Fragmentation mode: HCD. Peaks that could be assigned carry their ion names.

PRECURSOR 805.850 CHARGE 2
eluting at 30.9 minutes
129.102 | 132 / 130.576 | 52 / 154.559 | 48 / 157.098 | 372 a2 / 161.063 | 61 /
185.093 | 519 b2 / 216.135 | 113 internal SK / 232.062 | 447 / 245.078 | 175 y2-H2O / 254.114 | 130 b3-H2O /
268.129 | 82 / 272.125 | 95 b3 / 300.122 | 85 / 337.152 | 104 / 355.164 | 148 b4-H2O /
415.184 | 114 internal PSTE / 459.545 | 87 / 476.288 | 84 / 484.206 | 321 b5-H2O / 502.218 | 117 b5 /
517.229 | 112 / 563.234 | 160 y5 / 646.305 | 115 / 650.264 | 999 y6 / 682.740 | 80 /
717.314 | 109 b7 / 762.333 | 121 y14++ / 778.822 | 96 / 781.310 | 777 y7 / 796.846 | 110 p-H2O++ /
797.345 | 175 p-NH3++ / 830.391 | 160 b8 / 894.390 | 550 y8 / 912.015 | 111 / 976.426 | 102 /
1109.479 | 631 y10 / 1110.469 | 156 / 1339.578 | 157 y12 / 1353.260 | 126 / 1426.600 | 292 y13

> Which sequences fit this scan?
SPSTESQLMSKGDED [99%]

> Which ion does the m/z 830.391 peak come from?
At m/z 830.391 the ion is b8, which denotes the first 8 residues (SPSTESQL), charge 1+.